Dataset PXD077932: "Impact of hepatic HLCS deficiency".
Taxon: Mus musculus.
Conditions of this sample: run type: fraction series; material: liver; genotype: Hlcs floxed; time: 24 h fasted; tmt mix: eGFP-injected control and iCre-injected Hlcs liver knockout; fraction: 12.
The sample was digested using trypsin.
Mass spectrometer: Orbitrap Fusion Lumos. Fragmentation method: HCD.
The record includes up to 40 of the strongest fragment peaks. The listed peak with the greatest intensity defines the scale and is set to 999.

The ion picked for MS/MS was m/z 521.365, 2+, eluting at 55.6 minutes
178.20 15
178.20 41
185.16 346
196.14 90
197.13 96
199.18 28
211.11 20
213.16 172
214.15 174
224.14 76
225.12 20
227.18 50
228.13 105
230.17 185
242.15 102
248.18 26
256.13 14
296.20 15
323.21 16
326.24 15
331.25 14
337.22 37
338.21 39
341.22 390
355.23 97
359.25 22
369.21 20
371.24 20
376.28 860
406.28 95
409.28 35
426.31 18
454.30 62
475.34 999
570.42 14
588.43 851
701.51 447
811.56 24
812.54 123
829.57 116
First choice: LVQLLVK[TMT6plex] (confidence 99%)
Modified residues: a TMT 6/10/11-plex tag on K7; Monoisotopic mass: 1040.7161 Da; Explained intensity: 88%; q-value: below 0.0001; Protein match: Junction plakoglobin (Jup, Q02257); Residues: 527-533; Species: Mus musculus; Measured neutral mass: 1040.715 Da; Order not fixed by the main ion series: L1-V2
Assigned peaks: 475.34 y(2)+ | 376.28 y(1)+ | 588.43 y(3)+ | 701.51 y(4)+ | 341.22 b(3)+ | 185.16 a(2)+ | 230.17 whole tag | 214.15 QL-CO internal | 213.16 b(2)+ | 812.54 y(5)-NH3+ | 829.57 y(5)+ | 228.13 VQ internal | 242.15 QL internal | 355.23 QLL internal | 454.30 b(4)+ | 227.18 LL internal | 199.18 LL-CO internal | 359.25 y(1)-NH3+ | 426.31 a(4)+ | 323.21 b(3)-H2O+ | 326.24 LLV internal | 570.42 y(3)-H2O+